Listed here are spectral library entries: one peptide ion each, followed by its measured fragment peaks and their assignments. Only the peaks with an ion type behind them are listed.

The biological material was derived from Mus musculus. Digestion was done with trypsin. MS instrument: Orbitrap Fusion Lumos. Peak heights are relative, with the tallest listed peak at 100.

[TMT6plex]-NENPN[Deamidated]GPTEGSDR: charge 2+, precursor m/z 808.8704
112.087 [4%] imm R-NH3
175.118 [17%] y1+
230.170 [12%] intact tag
273.119 [3%] y2-NH3+
316.219 [3%] a1+
344.212 [8%] b1+
434.198 [12%] y4+
445.260 [6%] a2+
473.255 [15%] b2+
559.303 [5%] a3+
587.298 [24%] b3+
684.349 [4%] b4+
761.341 [4%] y7+
782.350 [5%] b5-NH3+
799.377 [56%] b5+
799.862 [7%] prec-H2O++
800.356 [13%] prec-NH3++
801.337 [6%] y8-NH3+
818.362 [100%] y8+
856.397 [8%] b6+
915.379 [3%] y9-H2O+
933.389 [5%] y9+
1030.442 [13%] y10+
1442.620 [4%] b12+
Confidence: 99%

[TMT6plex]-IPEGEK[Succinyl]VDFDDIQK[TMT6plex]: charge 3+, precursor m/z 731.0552
102.055 [3%] imm E
120.081 [25%] imm F
199.107 [4%] PE-CO internal
215.102 [4%] VD internal
227.102 [6%] PE internal
230.170 [38%] intact tag
235.107 [20%] DF-CO internal
244.157 [4%] y2-NH3++
263.102 [14%] DF internal
315.259 [16%] a1+
343.254 [58%] b1+
376.275 [75%] y1+
378.129 [18%] DFD internal
413.166 [5%] PEGE internal
415.182 [6%] GEK[Succinyl] internal
443.213 [5%] K[Succinyl]VD internal
483.260 [4%] b6-H2O++
486.323 [8%] y2-H2O+
487.307 [20%] y2-NH3+
492.265 [4%] b6++
492.765 [4%] b6++ iso1
493.156 [10%] DFDD internal
504.333 [100%] y2+
569.349 [19%] b3+
617.418 [28%] y3+
626.370 [8%] b4+
641.277 [8%] PEGEK[Succinyl] internal
727.418 [8%] a5+
740.344 [3%] PEGEK[Succinyl]V internal
755.413 [41%] b5+
829.460 [4%] y5-H2O+
847.470 [27%] y5+
955.527 [9%] a6+
965.511 [5%] b6-H2O+
983.523 [45%] b6+
994.538 [13%] y6+
1054.596 [4%] a7+
1082.590 [16%] b7+
1091.556 [4%] y7-H2O+
1109.565 [25%] y7+
1197.616 [16%] b8+
1208.632 [6%] y8+
1209.636 [7%] y8+ iso1
1574.737 [7%] b11+
1575.740 [8%] b11+ iso1
Confidence: 90%